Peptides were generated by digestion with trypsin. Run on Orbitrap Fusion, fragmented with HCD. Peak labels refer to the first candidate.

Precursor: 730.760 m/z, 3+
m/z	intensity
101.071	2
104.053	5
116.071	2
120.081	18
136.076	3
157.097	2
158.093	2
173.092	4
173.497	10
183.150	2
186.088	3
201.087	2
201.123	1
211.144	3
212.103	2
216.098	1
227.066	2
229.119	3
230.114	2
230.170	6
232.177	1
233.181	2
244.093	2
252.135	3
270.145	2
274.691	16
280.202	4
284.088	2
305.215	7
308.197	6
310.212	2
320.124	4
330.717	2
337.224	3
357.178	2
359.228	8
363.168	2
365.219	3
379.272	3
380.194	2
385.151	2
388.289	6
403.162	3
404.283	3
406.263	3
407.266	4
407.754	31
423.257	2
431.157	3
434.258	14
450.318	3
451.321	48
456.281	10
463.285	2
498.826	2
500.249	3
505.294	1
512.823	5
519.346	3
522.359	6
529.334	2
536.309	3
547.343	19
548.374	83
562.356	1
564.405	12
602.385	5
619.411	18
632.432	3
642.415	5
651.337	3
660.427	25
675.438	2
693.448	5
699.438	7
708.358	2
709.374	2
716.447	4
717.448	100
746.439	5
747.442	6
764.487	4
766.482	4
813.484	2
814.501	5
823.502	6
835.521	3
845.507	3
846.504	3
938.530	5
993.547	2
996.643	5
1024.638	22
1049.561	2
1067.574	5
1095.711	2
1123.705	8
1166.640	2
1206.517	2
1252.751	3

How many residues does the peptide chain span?
Number of residues: 15.

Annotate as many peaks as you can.
ion	m/z
y1	451.321
y2	548.374
y2(2+)	274.691
y3	619.411
y3(2+)	310.212
y4	766.482
y5	823.502
y6	938.530
y7	1067.574
y8	1166.640
b1	434.258
b2	547.343
b3	660.427
b4	717.448
b5	814.501
b7	1024.638
b8	1123.705
b9	1252.751
y3-17	602.385
y7-18	1049.561
b2-18	529.334
b3-18	642.415
b4-18	699.438
a1	406.263
a2	519.346
a3	632.432
a7	996.643
a8	1095.711
int. PL-28	183.150
int. VE-28	201.123
int. PL	211.144
int. VE	229.119
int. GPP	252.135
int. PPL	308.197
int. N[+0.9840]GF	320.124
int. LGPP	365.219
int. PPLV	407.266
int. PPLVE	536.309
int. PPLVEN[+0.9840]	651.337
imm. F	120.081
whole tag	305.215

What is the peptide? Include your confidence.
1. [+304.2071]-ELLGPPLVEN[+0.9840]GFAPK[+304.2071] - 99%